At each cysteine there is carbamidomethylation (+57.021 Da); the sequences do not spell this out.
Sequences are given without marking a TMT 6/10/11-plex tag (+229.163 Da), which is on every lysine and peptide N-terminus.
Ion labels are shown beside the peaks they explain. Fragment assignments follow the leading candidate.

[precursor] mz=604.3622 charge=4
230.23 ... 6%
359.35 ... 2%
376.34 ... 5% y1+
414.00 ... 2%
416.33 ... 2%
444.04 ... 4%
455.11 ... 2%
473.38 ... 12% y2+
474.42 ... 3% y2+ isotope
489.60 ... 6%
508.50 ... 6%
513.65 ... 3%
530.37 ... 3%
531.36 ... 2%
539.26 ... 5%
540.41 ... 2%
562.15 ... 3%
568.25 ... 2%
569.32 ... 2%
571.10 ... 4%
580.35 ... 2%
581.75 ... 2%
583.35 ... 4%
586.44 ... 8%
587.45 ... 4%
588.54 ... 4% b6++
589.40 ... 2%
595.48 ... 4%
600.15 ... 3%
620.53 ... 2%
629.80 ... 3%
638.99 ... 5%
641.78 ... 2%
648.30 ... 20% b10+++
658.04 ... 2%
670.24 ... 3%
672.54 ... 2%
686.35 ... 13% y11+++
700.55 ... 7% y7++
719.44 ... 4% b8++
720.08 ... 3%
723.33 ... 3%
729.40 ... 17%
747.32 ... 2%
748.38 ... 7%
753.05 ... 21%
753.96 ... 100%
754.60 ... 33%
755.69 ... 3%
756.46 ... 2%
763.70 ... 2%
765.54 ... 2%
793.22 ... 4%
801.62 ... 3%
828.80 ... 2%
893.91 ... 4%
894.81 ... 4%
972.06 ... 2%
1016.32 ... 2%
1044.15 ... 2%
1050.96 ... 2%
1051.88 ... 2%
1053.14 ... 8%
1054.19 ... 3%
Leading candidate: EGLKECYVFKPK - confident, 99%
Elemental formula: C101[13C]16H188N20[15N]4O27S
Calculated monoisotopic mass: 2413.4215 Da
Precursor mass error: -0.7 ppm
Source protein: Cytosolic phospholipase A2 (Pla2g4a, P47713)
Protein positions: 614-625
Protein's organism: Mus musculus
Observed mass: 2413.420 Da

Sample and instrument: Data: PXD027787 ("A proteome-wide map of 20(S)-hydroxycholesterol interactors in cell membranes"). Material from Mus musculus was analysed. Experimental condition: strain: NIH3T3; material: cell lysate; extract: biotinylated 20(S)-hydroxycholesterol probe pulldown; method: TMT10plex labelling, real-time search. Digested with trypsin. Precursors were fragmented using CID. Fragment masses are of low resolution, good to about 0.5 m/z.